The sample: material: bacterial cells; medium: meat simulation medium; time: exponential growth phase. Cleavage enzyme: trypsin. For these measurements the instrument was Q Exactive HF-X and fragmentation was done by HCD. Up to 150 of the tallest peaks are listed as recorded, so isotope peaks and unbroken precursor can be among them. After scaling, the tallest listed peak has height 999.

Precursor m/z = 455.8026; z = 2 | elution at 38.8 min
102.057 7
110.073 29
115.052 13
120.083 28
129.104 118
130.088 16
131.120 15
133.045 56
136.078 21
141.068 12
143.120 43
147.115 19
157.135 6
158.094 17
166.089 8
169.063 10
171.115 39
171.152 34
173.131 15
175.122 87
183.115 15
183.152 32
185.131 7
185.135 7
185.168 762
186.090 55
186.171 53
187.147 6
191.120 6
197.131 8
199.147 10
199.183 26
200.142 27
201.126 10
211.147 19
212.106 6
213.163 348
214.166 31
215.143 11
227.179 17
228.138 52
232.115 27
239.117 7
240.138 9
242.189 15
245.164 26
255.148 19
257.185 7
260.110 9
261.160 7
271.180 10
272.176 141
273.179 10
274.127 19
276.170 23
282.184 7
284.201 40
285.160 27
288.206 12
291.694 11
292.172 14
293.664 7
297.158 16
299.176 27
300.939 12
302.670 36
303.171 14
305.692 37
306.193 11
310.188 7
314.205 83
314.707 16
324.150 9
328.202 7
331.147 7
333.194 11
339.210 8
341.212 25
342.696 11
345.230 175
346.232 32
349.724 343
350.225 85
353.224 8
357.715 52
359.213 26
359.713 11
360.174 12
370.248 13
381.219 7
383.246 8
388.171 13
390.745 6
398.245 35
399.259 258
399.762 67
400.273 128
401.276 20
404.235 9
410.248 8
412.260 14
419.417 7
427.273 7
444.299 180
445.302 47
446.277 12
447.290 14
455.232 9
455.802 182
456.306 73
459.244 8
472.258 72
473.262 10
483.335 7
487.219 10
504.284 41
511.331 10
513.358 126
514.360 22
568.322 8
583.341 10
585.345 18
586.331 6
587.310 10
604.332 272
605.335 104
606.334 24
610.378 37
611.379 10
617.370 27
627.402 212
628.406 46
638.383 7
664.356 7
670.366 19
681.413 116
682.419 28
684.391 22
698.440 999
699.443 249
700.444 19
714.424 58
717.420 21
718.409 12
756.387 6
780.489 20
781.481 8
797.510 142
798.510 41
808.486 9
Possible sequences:
  IVANLKPR, high, 99%
Molecular formula: C41H75N13O10; Theoretical neutral mass: 909.5760 Da; Mass error: +16.1 ppm; Bond coverage: 7 of 7; Order not shown by the fragments: none
Fragment assignments:
| m/z | ion |
|---|---|
| 175.122 | y1 |
| 272.176 | y2 |
| 400.273 | y3 |
| 513.358 | y4 |
| 257.185 | y4^2 |
| 627.402 | y5 |
| 314.205 | y5^2 |
| 698.440 | y6 |
| 349.724 | y6^2 |
| 797.510 | y7 |
| 399.259 | y7^2 |
| 213.163 | b2 |
| 284.201 | b3 |
| 398.245 | b4 |
| 511.331 | b5 |
| 158.094 | y1-NH3 |
| 255.148 | y2-NH3 |
| 383.246 | y3-NH3 |
| 610.378 | y5-NH3 |
| 305.692 | y5-NH3^2 |
| 681.413 | y6-NH3 |
| 341.212 | y6-NH3^2 |
| 780.489 | y7-NH3 |
| 390.745 | y7-NH3^2 |
| 381.219 | b4-NH3 |
| 185.168 | a2 |
| 370.248 | a4 |
| 483.335 | a5 |
| 447.290 | precursor-NH3^2 |
| 455.802 | precursor^2 |
| 143.120 | int VA-CO |
| 171.115 | int VA |
| 186.090 | int AN |
| 200.142 | int NL-CO |
| 228.138 | int NL |
| 242.189 | int LK |
| 285.160 | int VAN |
| 299.176 | int ANL |
| 427.273 | int ANLK |
| 186.171 | a2 M+1 |
| 214.166 | b2 M+1 |
| 273.179 | y2 M+1 |
| 306.193 | y5-NH3^2 M+1 |
| 314.707 | y5^2 M+1 |
| 350.225 | y6^2 M+1 |
| 399.762 | y7^2 M+1 |
| 401.276 | y3 M+1 |
| 456.306 | precursor^2 M+1 |
| 514.360 | y4 M+1 |
| 611.379 | y5-NH3 M+1 |
| 628.406 | y5 M+1 |
| 682.419 | y6-NH3 M+1 |
| 699.443 | y6 M+1 |
| 700.444 | y6 M+2 |
| 798.510 | y7 M+1 |